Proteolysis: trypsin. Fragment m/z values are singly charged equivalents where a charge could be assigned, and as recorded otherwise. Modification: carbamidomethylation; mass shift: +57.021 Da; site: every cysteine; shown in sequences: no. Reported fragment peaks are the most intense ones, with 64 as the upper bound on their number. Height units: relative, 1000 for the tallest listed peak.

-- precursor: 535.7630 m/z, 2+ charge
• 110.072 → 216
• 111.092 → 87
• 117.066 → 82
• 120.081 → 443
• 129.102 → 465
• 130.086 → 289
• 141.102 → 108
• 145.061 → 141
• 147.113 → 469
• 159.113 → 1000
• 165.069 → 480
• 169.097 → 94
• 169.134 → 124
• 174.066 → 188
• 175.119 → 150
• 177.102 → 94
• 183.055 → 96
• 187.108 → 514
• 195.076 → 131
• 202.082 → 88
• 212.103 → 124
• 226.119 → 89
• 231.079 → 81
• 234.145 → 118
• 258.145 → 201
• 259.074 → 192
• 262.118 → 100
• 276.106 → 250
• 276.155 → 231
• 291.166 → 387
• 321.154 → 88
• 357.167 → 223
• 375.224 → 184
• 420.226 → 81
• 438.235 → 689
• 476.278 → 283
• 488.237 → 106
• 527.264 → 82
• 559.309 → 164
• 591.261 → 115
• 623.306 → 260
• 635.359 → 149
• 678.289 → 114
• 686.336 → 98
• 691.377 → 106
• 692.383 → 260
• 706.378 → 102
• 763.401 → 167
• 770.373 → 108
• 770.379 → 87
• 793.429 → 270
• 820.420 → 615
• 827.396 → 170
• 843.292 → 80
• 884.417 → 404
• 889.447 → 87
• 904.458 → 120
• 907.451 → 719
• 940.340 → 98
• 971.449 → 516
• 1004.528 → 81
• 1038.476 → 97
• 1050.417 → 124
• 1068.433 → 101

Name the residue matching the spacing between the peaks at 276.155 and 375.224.
That is a gap of 99.069, so it matches valine (V) (residue mass 99.068).

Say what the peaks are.
120.081 → F immonium
129.102 → y1-H2O
130.086 → y1-NH3
147.113 → y1
159.113 → a2
169.097 → b2-H2O
187.108 → b2
202.082 → int SGG
226.119 → b3-H2O
258.145 → y2-H2O
262.118 → int GGF
276.155 → y2
375.224 → y3
559.309 → y5-CH4SO
623.306 → y5
678.289 → b7-H2O
706.378 → y6-CH4SO
763.401 → y7-CH4SO
770.373 → y6
820.420 → y8-CH4SO
827.396 → y7
884.417 → y8
907.451 → y9-CH4SO
971.449 → y9

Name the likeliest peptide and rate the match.
VSGGFM[+15.9949]TVEK, high, 99%

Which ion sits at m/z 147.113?
Identity of m/z 147.113: y1 - the last residue (K), charge 1+.

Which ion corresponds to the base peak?
The peak at m/z 159.113 comes from a2, that is, the first 2 residues (VS), charge 1+, minus CO.